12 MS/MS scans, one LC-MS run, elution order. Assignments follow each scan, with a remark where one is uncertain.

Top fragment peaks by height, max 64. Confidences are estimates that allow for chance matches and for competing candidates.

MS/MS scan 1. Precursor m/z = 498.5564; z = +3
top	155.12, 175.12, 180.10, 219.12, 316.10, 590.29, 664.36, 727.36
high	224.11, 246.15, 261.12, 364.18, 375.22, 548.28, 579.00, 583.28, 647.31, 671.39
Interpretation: MVEM(ox)M(ox)IHAEQSR
ID confidence: low
Next best: M(ox)VEM(ox)MIHAEQSR (very low); M(ox)VEMM(ox)IHAEQSR (very low)
Positional isomers that this scan does not fully resolve.
Peak identities (first sequence):
y1: 175.12
y6++: 364.18
y5: 590.29
y6: 727.36

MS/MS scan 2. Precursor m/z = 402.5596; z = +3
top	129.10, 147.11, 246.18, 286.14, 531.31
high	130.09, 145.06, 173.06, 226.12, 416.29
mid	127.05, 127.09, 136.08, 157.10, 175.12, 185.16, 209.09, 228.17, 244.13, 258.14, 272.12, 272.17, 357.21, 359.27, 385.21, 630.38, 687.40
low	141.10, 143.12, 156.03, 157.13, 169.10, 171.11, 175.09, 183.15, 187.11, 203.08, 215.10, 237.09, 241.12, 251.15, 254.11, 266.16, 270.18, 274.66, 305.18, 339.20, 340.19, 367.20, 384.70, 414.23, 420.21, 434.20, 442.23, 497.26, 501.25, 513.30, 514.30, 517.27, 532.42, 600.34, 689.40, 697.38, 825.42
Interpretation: VLPAGHDELVR
ID confidence: medium
Peak identities:
y1: 175.12
a2: 185.16
y6++: 384.70
y9++: 497.26
y7: 825.42
Probably co-isolated: DGVDGLVK, 2+, precursor 401.72. Ions: y1 147.11, b2 173.06, y2 246.18, b3 272.12, y3 359.27, y4 416.29, y5 531.31, y6 630.38, y7 687.40

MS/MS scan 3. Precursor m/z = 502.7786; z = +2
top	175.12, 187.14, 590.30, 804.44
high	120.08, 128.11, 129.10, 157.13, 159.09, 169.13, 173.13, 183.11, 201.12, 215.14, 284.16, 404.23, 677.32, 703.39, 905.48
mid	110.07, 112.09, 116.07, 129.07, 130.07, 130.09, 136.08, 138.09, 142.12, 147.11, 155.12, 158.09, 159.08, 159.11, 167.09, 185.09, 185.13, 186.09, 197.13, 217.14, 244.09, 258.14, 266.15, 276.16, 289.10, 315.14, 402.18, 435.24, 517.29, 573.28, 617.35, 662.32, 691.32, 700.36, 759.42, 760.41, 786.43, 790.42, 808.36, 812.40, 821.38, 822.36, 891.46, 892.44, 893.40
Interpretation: VTTLWQTR
ID confidence: high
Peak identities:
Imm-R-NH3: 112.09
y1-NH3: 158.09
Imm-W: 159.09
a2: 173.13
y1: 175.12
b2-H2O: 183.11
int(TL-CO): 187.14
int(TL-H2O): 197.13
b2: 201.12
int(TL): 215.14
y2: 276.16
b3-H2O: 284.16
int(WQ): 315.14
y3: 404.23
y4-NH3: 573.28
y4: 590.30
y5: 703.39
y6-H2O: 786.43
y6: 804.44
y7: 905.48

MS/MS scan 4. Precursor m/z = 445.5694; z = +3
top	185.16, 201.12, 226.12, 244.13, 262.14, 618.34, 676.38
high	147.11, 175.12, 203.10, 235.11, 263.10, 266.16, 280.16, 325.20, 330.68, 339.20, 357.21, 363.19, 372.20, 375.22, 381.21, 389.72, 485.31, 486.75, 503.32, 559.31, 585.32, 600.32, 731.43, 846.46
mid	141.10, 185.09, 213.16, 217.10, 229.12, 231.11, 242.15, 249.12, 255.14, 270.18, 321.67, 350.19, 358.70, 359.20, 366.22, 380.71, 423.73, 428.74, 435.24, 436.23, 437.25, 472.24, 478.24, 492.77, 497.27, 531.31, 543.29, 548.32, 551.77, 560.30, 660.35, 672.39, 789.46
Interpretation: KDSGVTDFPQLK
ID confidence: fairly high
Peak identities:
y1: 147.11
b2-H2O: 226.12
b2: 244.13
y4: 485.31
Probably co-isolated: VLGAIYPR, 2+, precursor 444.77. Ions: y1 175.12, b2 213.16, b3 270.18, y3 435.24, y4 548.32, y6 676.38, y7 789.46

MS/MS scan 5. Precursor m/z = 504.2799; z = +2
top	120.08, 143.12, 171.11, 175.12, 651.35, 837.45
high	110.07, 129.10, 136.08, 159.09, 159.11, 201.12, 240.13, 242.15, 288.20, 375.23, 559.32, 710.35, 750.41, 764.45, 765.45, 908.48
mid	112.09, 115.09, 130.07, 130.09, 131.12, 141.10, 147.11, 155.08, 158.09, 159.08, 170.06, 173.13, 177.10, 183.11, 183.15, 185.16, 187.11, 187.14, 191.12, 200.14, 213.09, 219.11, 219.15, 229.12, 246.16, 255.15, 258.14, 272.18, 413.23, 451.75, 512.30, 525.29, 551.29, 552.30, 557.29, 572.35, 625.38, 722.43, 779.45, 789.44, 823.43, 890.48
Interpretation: VASVFESLR
ID confidence: high
Peak identities:
Imm-R-NH3: 112.09
Imm-F: 120.08
a2: 143.12
y1-NH3: 158.09
int(AS): 159.08
int(SV-CO): 159.11
b2: 171.11
int(SL-CO): 173.13
y1: 175.12
int(SL-H2O): 183.11
int(SV): 187.11
int(SL): 201.12
b3-H2O: 240.13
b3: 258.14
y2: 288.20
y3: 375.23
y5: 651.35
y6: 750.41
y7: 837.45
y8-H2O: 890.48
y8: 908.48

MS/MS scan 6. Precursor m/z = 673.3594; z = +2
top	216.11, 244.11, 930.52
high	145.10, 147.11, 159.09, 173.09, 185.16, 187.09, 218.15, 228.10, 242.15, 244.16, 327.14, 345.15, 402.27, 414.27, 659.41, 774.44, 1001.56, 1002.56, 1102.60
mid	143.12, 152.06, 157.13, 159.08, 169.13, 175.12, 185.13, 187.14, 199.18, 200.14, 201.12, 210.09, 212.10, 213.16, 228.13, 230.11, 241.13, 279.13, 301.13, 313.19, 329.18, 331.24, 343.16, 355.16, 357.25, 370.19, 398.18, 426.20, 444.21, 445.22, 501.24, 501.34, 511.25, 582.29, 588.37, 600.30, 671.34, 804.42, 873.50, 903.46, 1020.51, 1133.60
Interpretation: GWTAGVDASVALAK
ID confidence: high
Peak identities:
int(TA-CO): 145.10
y1: 147.11
int(AL-CO): 157.13
int(AS): 159.08
Imm-W: 159.09
int(TA): 173.09
int(AL): 185.13
y2-H2O: 200.14
y2-NH3: 201.12
int(TAG-H2O): 212.10
a2: 216.11
y2: 218.15
int(AGV): 228.13
int(TAG): 230.11
b2: 244.11
b3-H2O: 327.14
y3: 331.24
int(AGVD): 343.16
b3: 345.15
b4-H2O: 398.18
y4: 402.27
y5: 501.34
y6: 588.37
y7: 659.41
y8: 774.44
y9: 873.50
y10: 930.52
y11: 1001.56
y11 isotope: 1002.56
y12: 1102.60

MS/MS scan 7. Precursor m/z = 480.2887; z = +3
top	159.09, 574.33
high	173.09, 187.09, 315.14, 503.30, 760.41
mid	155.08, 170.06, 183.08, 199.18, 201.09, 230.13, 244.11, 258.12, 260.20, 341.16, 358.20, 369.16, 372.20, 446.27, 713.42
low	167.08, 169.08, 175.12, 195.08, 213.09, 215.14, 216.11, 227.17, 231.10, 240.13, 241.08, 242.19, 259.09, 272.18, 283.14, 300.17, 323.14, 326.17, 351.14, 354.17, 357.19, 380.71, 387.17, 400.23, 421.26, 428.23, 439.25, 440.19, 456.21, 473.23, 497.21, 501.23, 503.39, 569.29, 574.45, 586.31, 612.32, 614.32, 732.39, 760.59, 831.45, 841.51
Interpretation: EELLIKPDILQK
ID confidence: fairly high
Peak identities:
a2: 231.10
b2-H2O: 241.08
b2: 259.09
y5-NH3++: 300.17
b3-H2O: 354.17
y7++: 421.26
b10-NH3++: 574.33
y6: 713.42
y7: 841.51
Probably co-isolated: EAWAGWLK, 2+, precursor 480.75. Ions: b2 201.09, y2 260.20, b3 387.17, y3 446.27, y4 503.30, y6 760.41, y7 831.45

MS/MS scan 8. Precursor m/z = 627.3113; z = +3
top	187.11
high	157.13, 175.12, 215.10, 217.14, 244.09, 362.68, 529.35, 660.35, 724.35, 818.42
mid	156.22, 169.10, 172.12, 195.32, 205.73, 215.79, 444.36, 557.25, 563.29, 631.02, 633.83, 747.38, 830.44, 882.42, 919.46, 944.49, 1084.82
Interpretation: DVVNELQVTASPGFM(ox)TR
ID confidence: fairly high
Peak identities:
y1: 175.12
a2: 187.11
b2: 215.10
int(NE): 244.09
y6++: 362.68
b5: 557.25
y5-CH4SO: 563.29
y6-CH4SO: 660.35
y6: 724.35
y8-CH4SO: 818.42
y8: 882.42
y9-CH4SO: 919.46

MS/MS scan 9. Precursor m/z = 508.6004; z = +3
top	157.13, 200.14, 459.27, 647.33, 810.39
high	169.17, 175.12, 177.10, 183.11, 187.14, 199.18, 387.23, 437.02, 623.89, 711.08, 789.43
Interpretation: TTIAIVDYGMGNLR
ID confidence: fairly high
Peak identities:
y1: 175.12
b4: 387.23
y4: 459.27
y6: 647.33
y7: 810.39

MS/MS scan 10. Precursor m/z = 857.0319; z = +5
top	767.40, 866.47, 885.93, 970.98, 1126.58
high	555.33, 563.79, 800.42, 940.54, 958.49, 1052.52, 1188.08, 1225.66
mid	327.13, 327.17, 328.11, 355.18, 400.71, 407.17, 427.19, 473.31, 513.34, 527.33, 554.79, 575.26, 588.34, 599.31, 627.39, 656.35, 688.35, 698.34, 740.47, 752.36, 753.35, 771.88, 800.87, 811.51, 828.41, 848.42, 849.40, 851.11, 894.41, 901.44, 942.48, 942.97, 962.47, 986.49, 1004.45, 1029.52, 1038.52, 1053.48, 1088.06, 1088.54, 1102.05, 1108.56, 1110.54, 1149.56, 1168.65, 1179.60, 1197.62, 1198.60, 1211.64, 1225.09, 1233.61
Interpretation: RVEGLPDVPTFGEM(ox)GLKEPNDPAWYGLVAPAGTPDDVINK
ID confidence: fairly high
Peak identities:
int(PND): 327.13
int(PAGT): 327.17
int(PDD): 328.11
int(PAW): 355.18
y7++: 400.71
int(WYG): 407.17
int(PDDV): 427.19
y4: 473.31
y11-H2O++: 554.79
b5: 555.33
y11++: 563.79
int(PAWYG): 575.26
y5: 588.34
y12++: 599.31
int(PAWYGL): 688.35
b7: 767.40
y7: 800.42
b8: 866.47
y9: 958.49
b18++: 986.49
y10: 1029.52
b29+++: 1052.52
b31+++: 1108.56
y11: 1126.58
b21++: 1149.56
y12-H2O: 1179.60
y12: 1197.62
b11: 1211.64
b23-NH3++: 1225.09
b23++: 1233.61

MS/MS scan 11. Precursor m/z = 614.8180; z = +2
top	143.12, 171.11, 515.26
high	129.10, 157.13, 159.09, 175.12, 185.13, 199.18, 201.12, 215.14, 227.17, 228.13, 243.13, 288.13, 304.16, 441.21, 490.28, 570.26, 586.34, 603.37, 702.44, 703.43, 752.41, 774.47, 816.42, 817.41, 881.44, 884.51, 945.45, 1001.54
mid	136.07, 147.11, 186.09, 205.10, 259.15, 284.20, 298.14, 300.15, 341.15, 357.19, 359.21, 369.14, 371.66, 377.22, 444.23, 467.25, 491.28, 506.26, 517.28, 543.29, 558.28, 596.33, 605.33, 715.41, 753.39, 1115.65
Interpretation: GLLEFVEM(ox)FK
ID confidence: high
Peak identities:
y1-H2O: 129.10
a2: 143.12
y1: 147.11
b2: 171.11
b3: 284.20
y3-CH4SO: 377.22
y3: 441.21
y4-CH4SO: 506.26
y4: 570.26
y5-CH4SO: 605.33
y7-CH4SO: 881.44
y7: 945.45

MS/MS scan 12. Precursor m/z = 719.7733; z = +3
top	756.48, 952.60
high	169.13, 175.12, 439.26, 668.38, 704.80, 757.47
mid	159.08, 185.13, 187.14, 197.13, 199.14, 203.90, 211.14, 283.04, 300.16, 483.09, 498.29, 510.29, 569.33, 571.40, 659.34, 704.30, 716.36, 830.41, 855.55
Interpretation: LADVVVAPLLDVPVGGALLAVR
ID confidence: fairly high
Peak identities:
int(VP-CO): 169.13
y1: 175.12
b2: 185.13
int(VP): 197.13
int(VV): 199.14
int(PL): 211.14
b3: 300.16
int(PLLD): 439.26
b5: 498.29
y5: 571.40
y8: 756.48
y9: 855.55
y10: 952.60

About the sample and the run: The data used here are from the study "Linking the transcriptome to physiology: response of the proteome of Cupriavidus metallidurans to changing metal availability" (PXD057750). Organism(s): Cupriavidus metallidurans CH34. Sample details: medium: Tris-buffered mineral salt medium with sodium gluconate. The proteins underwent trypsin digestion. Mass spectrometer: Orbitrap Exploris 480. Fragmentation method: HCD.